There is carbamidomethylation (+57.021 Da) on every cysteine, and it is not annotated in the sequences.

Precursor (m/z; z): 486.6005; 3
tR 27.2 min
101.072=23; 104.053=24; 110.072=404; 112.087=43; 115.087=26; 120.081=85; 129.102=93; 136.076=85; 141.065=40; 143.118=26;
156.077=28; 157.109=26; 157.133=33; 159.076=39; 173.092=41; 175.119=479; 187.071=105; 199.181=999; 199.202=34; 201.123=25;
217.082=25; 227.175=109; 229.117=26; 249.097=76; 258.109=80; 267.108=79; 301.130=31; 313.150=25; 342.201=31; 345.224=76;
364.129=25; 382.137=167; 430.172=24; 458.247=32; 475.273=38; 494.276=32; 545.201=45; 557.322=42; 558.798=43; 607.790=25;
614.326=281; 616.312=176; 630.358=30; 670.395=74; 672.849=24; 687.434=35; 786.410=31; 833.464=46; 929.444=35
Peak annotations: 110.072 imm H; 112.087 imm R-NH3; 136.076 imm Y; 157.109 y1-H2O; 175.119 y1; 199.181 a2; 201.123 int. ID-CO; 227.175 b2; 229.117 int. ID; 249.097 int. EH-H2O; 267.108 int. EH; 301.130 int. HY; 342.201 b3; 382.137 int. DEH; 430.172 int. EHY; 458.247 y4-NH3; 475.273 y4; 494.276 y8++; 545.201 int. DEHY; 558.798 y9++; 616.312 y10++; 670.395 y6-NH3; 672.849 y11++; 833.464 y7-NH3
Sequences that fit: {"LIDEHYLVGSRR": "70%", "LLDEHYLVGSRR": "30%"}
The sequence fits with Ile and with Leu.

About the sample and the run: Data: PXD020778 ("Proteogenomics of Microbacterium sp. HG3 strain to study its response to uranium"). The sample is from Microbacterium sp. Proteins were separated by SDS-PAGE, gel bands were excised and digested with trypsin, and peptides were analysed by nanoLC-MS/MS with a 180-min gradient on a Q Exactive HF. Conditions of this sample: strain: HG3. The proteins were cleaved with trypsin. The mass spectrometer used for acquisition was Q Exactive HF.